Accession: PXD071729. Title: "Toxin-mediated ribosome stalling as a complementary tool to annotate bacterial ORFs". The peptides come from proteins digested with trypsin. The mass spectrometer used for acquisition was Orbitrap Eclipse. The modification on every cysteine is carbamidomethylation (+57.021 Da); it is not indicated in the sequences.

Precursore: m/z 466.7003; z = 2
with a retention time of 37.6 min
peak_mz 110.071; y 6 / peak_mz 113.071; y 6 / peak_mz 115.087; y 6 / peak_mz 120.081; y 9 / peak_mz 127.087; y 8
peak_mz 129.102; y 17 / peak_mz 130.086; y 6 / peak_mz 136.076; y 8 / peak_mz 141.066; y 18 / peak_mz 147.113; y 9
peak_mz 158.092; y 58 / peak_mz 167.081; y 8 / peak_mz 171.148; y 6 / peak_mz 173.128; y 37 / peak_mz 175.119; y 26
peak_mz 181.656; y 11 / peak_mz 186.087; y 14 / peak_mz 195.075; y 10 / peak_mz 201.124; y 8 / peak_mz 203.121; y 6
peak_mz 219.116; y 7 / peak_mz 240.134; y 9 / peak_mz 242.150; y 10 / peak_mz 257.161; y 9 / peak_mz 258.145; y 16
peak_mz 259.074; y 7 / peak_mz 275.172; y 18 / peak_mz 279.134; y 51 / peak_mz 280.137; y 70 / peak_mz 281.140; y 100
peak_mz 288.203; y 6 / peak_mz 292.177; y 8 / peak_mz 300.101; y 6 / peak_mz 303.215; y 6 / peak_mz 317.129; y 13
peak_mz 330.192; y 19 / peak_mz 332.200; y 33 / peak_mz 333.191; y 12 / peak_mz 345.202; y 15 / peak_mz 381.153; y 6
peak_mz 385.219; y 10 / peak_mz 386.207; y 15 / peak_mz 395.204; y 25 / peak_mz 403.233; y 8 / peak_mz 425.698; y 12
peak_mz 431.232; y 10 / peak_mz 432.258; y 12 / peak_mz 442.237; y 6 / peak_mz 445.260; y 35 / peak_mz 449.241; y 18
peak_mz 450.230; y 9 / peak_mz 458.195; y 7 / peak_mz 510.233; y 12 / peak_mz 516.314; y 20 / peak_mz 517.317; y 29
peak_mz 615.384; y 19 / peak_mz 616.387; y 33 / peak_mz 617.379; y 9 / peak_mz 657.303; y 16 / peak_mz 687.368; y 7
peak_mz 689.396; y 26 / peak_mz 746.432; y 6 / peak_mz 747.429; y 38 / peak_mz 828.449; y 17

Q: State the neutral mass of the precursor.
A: The neutral mass is 931.386 Da, from (m/z − 1.00728) × 2.

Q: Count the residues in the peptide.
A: The peptide has 7 residues.

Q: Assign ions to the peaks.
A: immonium F = 120.08, immonium Y = 136.08, y(1)-NH3 = 158.09, y(1) = 175.12, b(2)-NH3 = 259.07, y(3) = 395.20, p-NH3^2+ = 458.20, y(4) = 510.23, y(5) = 657.30

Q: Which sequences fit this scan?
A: QM(+15.99)FDGYR
Match confidence: 98%
Another precursor seems to contribute: NAMVLQQK/2 at m/z 466.26, with y(1) = 147.11, b(2) = 186.09, y(2) = 275.17, b(3) = 317.13, y(3) = 403.23, y(4) = 516.31, y(5) = 615.38